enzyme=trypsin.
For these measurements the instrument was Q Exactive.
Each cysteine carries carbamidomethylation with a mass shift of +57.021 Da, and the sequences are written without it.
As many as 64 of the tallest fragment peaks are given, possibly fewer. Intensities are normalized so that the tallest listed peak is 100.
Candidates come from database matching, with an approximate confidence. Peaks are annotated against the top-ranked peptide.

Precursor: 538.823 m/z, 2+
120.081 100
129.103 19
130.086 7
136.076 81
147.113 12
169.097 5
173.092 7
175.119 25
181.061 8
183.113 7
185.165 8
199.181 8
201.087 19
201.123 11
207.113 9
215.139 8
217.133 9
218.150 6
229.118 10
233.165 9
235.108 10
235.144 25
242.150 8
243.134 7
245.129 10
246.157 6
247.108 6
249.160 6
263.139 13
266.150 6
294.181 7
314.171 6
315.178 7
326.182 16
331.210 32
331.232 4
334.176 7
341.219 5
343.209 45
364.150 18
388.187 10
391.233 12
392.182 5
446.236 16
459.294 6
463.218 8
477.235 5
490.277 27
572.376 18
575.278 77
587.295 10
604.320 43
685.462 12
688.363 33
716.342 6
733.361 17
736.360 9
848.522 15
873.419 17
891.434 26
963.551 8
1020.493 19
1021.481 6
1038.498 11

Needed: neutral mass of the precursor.
With 1.00728 as the proton mass, (m/z − 1.00728) × 2 = 1075.631 Da.

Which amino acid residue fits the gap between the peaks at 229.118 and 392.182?
The two peaks differ by 163.064; this matches tyrosine (Y), residue mass 163.063.

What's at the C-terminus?
Lysine (K).

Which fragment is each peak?
147.113: y1; 218.150: y2; 331.232: y3; 459.294: y4; 572.376: y5; 685.462: y6; 848.522: y7; 963.551: y8; 229.118: b2; 392.182: b3; 129.103: y1-H2O; 130.086: y1-NH3; 201.123: a2; 136.076: imm Y

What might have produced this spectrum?
1. LDYLLQLAK: 0.99
Probably co-isolated: VYAEIFGTENFPAR [z=3] - 175.119: y1; 246.157: y2; 263.139: b2; 334.176: b3; 343.209: y3; 463.218: b4; 490.277: y4; 604.320: y5; 733.361: y6; 891.434: y8; 1038.498: y9